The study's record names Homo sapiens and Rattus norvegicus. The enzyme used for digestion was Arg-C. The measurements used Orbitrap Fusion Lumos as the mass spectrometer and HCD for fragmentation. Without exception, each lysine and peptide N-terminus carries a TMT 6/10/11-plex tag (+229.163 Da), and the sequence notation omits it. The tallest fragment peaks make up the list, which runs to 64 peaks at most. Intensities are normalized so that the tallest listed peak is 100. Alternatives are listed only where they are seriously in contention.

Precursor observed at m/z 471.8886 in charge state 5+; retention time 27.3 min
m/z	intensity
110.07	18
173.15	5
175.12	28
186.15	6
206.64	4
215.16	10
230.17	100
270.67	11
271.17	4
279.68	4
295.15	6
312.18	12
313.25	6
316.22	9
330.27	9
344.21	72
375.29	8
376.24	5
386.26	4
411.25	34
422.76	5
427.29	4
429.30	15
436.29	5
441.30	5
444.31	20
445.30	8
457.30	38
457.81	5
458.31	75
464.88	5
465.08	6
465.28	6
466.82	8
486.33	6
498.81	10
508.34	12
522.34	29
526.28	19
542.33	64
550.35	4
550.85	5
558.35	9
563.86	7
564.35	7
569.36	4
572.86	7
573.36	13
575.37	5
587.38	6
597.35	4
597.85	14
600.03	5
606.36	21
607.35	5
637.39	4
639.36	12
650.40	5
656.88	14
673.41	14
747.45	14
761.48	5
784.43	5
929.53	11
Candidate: NITKQTQSKIDVHR, confident
Modifications: only the fixed ones
Formula: C94[13C]12H182N27[15N]3O29
Calculated monoisotopic mass: 2354.4003 Da
Precursor error: +2.7 ppm
Bonds covered: 13 of 13
Measured neutral mass: 2354.407 Da
Order not shown by the fragments: none
Annotation: H immonium = 110.07, y1+ = 175.12, whole tag = 230.17, y2-NH3+ = 295.15, y2+ = 312.18, a1+ = 316.22, b1+ = 344.21, y3+ = 411.25, int SK-H2O = 427.29, a2+ = 429.30, int SK = 445.30, b2+ = 457.30, b4++ = 458.31, int KQ = 486.33, y6++ = 498.81, b5++ = 522.34, y4+ = 526.28, y7++ = 542.33, b3+ = 558.35, b6-H2O++ = 563.86, b6++ = 572.86, int QSK = 573.36, y8-H2O++ = 597.35, y8-NH3++ = 597.85, y11+++ = 600.03, y8++ = 606.36, y5+ = 639.36, y9++ = 656.88, int SKID = 673.41